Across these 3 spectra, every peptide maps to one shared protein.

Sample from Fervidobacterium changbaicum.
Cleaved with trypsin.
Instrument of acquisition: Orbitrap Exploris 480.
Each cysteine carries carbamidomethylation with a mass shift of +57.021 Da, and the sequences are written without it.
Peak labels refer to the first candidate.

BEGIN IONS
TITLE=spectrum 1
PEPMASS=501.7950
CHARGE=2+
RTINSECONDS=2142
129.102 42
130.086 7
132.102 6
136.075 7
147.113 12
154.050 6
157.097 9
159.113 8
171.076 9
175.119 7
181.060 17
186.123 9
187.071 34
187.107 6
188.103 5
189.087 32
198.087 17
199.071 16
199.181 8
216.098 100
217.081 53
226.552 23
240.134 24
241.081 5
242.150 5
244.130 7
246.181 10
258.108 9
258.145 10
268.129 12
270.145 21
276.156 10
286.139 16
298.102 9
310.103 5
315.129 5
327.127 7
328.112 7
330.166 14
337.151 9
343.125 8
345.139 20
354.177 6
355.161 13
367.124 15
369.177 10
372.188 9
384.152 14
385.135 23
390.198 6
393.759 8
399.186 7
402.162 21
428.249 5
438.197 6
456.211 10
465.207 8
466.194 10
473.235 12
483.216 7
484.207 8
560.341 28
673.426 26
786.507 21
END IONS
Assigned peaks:
147.113: y1
246.181: y2
560.341: y5
673.426: y6
786.507: y7
393.759: y7 2+
217.081: b2
330.166: b3
129.102: y1-H2O
130.086: y1-NH3
199.071: b2-H2O
189.087: a2
428.249: internal-LGKE
Proposed peptide: SELLGKEVK
Probability correct: 0.99

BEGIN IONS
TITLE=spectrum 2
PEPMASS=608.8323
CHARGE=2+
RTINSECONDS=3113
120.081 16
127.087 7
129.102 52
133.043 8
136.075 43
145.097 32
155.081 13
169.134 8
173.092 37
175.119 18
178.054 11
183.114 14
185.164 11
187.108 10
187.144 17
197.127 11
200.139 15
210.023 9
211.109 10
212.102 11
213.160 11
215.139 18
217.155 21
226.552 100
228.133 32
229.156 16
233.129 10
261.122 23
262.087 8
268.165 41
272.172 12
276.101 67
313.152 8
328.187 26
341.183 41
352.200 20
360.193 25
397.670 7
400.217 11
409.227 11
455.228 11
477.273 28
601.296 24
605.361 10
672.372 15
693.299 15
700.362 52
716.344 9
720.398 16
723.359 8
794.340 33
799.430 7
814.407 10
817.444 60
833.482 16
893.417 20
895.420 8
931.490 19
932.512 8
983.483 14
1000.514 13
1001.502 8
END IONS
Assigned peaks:
217.155: y2
477.273: y4
605.361: y5
720.398: y6
817.444: y7
409.227: y7 2+
931.490: y8
173.092: b2
400.217: b4
1000.514: b9
799.430: y7-H2O
155.081: b2-H2O
268.165: b3-H2O
723.359: b7-NH3
983.483: b9-NH3
145.097: a2
341.183: internal-PDK
360.193: internal-PYV
455.228: internal-NPDK
601.296: internal-PDKPY
700.362: internal-PDKPYV
136.075: imm Y
Proposed peptide: ATLNPDKPYVV
Probability correct: 0.99

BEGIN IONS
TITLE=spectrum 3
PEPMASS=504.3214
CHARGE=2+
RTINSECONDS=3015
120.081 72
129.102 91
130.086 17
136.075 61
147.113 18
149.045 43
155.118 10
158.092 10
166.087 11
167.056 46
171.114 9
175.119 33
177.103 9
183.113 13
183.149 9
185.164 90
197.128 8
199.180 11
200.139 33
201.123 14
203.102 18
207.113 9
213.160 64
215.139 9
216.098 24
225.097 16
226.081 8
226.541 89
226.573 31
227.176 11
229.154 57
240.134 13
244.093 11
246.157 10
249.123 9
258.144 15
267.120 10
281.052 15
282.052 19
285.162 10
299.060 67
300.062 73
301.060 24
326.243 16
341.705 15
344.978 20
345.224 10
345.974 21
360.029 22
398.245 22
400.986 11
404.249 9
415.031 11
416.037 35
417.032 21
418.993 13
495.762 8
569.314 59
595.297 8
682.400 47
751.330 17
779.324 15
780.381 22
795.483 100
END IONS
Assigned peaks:
175.119: y1
345.224: y3
569.314: y5
285.162: y5 2+
682.400: y6
341.705: y6 2+
795.483: y7
398.245: y7 2+
213.160: b2
326.243: b3
158.092: y1-NH3
185.164: a2
Proposed peptide: VILLSHLGR
Probability correct: 0.98

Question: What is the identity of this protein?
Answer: Phosphoglycerate kinase (pgk, A0ABX5QUW8).

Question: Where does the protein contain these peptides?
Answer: VILLSHLGR (54-62), SELLGKEVK (81-89), ATLNPDKPYVV (181-191).

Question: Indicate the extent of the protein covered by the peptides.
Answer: That is 29 of 399 residues, so 7%.